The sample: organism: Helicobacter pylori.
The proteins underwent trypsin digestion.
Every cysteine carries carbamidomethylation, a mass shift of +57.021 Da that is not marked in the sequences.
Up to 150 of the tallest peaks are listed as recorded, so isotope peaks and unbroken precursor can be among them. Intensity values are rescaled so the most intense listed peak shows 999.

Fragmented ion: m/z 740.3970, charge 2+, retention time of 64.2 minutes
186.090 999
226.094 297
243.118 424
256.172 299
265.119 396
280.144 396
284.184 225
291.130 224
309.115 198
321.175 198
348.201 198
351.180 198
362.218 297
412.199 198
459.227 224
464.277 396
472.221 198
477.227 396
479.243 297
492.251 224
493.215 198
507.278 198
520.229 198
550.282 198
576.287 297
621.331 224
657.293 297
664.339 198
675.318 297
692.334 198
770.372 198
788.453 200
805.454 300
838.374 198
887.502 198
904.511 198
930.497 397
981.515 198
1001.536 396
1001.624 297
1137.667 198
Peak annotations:
186.090  b2
280.144  int. HAA
351.180  int. HAAA
459.227  y4-H2O
477.227  y4
479.243  b5
550.282  b6
576.287  y5
675.318  b8-NH3
692.334  b8
788.453  y7
904.511  b10
Peptide: NAGVHAAALVVDSQK
Certainty: 90%
Other candidates: none found
Chemical formula: C63H106N20O21 | Calculated monoisotopic mass: 1478.7841 Da | Precursor mass error: -3.2 ppm | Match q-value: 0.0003 | Observed mass: 1478.779 Da